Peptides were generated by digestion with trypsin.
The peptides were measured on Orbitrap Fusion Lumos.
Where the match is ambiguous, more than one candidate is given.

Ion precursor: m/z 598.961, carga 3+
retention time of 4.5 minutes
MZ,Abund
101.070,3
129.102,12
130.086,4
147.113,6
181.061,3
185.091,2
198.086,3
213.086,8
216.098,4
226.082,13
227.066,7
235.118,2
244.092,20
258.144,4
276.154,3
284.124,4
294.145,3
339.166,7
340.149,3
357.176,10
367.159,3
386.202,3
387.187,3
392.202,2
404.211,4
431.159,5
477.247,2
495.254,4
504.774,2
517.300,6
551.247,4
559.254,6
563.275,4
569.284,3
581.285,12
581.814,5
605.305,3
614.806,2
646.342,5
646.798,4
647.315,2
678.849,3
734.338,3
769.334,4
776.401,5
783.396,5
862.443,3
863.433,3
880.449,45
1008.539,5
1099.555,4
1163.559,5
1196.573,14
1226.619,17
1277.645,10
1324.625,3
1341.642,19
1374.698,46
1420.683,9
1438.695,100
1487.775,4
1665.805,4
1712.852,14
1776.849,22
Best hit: QDLPDAM[+15.9949]KPHEIQEK
Confidence: 99%
Alternatives: none found
Formula: C76H123N21O27S
Monoisotopic mass: 1793.8618 Da
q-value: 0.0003
Measured neutral mass: 1793.861 Da
Fragment annotation: y1 (147.113), y2 (276.154), y3 (404.211), y4 (517.300), y5 (646.342), y6 (783.396), y6++ (392.202), y7 (880.449), y8 (1008.539), y8++ (504.774), y10 (1226.619), y11 (1341.642), y12 (1438.695), y13++ (776.401), b2 (244.092), b3 (357.176), y1-H2O (129.102), y1-NH3 (130.086), y2-H2O (258.144), y3-H2O (386.202), y3-NH3 (387.187), y7-H2O (862.443), y7-NH3 (863.433), y9-H2O++ (569.284), y10-NH3++ (605.305), y11-CH4SO (1277.645), y11-NH3 (1324.625), y12-CH4SO (1374.698), y12-H2O (1420.683), y13-CH4SO (1487.775), b2-H2O (226.082), b2-NH3 (227.066), b3-H2O (339.166), b3-NH3 (340.149), b5-H2O (551.247), a1 (101.070), a2 (216.098), internal-PD-CO (185.091), internal-PD (213.086), internal-PH (235.118), internal-PDA (284.124), internal-PDAM[+15.9949] (431.159), internal-PHEI (477.247), internal-PDAM[+15.9949]K (559.254)